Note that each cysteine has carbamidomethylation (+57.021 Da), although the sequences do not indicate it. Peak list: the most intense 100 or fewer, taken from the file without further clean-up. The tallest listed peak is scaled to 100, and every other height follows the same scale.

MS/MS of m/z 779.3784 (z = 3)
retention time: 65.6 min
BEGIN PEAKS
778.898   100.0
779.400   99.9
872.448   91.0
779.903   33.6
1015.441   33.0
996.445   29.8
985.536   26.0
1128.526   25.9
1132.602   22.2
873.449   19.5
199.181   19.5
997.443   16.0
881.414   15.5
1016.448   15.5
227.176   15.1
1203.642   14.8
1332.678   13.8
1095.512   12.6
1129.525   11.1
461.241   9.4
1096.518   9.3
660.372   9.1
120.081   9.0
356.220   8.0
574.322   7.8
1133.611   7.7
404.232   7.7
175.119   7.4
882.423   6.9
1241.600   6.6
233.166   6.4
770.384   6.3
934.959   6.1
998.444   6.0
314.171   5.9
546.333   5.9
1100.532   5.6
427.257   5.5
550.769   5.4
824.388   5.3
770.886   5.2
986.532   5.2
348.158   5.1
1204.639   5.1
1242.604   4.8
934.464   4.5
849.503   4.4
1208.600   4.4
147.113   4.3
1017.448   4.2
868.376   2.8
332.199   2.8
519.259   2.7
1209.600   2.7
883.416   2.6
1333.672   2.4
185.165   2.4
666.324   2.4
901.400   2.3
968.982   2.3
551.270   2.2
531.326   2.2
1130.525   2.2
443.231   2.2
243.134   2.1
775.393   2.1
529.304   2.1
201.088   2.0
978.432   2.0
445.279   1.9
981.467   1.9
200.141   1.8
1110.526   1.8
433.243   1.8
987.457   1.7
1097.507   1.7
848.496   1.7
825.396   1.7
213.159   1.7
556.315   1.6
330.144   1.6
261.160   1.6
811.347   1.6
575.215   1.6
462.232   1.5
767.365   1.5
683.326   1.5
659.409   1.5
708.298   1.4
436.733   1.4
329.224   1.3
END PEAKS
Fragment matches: y1 +K = 147.113, y3 +WA = 404.232, y4 +D = 519.259, y5 +F = 666.324, y6 +T = 767.365, y7 +G = 824.388, y8 +G = 881.414, y9 +D = 996.445, y10 +V = 1095.512, y11 +L = 1208.600, y19(2+) = 981.467, b2 +FI = 261.160, b7 = 683.326, b9 +SM = 901.400, b11 +GG = 1015.441, b12 +I = 1128.526, b13 +L = 1241.600, y2-H2O = 200.141, y9-H2O = 978.432, b12-H2O = 1110.526, a2 = 233.166, a12 = 1100.532, immonium F = 120.081, y7 M+1 = 825.396, y8 M+1 = 882.423, y9 M+1 = 997.443, y9 M+2 = 998.444, b11 M+1 = 1016.448, b11 M+2 = 1017.448, y10 M+1 = 1096.518, b12 M+1 = 1129.525, b12 M+2 = 1130.525, y11 M+1 = 1209.600, b13 M+1 = 1242.604
Possible sequences: {"FIGGHGNSMGGILVDGGTFDWAK": "very high"}
Molecular formula: C105H154N28O31S | Calculated mass: 2335.1056 Da | Share of listed intensity explained: 30% | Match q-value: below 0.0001 | Residues whose order the peaks leave open: F1-I2, H5-N7, S8-M9, W21-A22
Likely also present: ILEAFLPDEAATLR (2+, m/z 779.93): y1 = 175.119, b2 = 227.176, b3 = 356.220, b4 = 427.257, y5 = 531.326, b5 = 574.322, y6 = 660.372, y7 = 775.393, y8 = 872.448, y9 = 985.536, y10 = 1132.602, y11 = 1203.642, y12 = 1332.678

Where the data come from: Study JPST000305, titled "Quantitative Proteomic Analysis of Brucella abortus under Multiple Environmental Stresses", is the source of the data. The sample derives from Brucella abortus. Conditions of this sample: strain: 104-M; material: cells. The protease here was trypsin. The spectra were recorded on Q Exactive.